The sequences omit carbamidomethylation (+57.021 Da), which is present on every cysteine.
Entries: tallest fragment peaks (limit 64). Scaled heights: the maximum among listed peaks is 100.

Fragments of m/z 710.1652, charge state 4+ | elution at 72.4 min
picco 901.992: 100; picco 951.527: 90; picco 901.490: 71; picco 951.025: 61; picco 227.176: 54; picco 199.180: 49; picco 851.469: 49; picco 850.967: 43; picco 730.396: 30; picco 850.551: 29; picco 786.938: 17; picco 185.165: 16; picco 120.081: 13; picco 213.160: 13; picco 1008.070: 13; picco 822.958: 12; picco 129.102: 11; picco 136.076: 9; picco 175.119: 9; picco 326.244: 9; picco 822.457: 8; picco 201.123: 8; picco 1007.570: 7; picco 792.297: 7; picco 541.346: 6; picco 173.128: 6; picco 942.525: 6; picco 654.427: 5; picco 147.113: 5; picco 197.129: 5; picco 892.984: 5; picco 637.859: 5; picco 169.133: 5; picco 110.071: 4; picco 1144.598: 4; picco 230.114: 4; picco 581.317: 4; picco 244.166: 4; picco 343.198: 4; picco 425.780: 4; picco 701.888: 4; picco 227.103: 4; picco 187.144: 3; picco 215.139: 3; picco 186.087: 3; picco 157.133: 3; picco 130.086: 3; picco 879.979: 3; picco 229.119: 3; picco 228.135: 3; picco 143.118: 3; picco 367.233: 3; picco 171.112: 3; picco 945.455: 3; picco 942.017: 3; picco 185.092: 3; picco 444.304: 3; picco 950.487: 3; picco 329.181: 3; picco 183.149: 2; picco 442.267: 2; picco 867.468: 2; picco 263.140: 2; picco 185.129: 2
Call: VIIAGAGM[Oxidation]AAHLPGVVAGATTLPVIGVPIR, uncertain, 60%; else other, uncertain, 40%
Peak annotations:
110.07	Imm-H
175.12	y1
185.17	a2
213.16	b2
326.24	b3
425.78	y8++
541.35	y5
654.43	y6
850.55	y8

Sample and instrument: Protease used: trypsin. How were the spectra acquired? On Orbitrap Exploris 480, using HCD.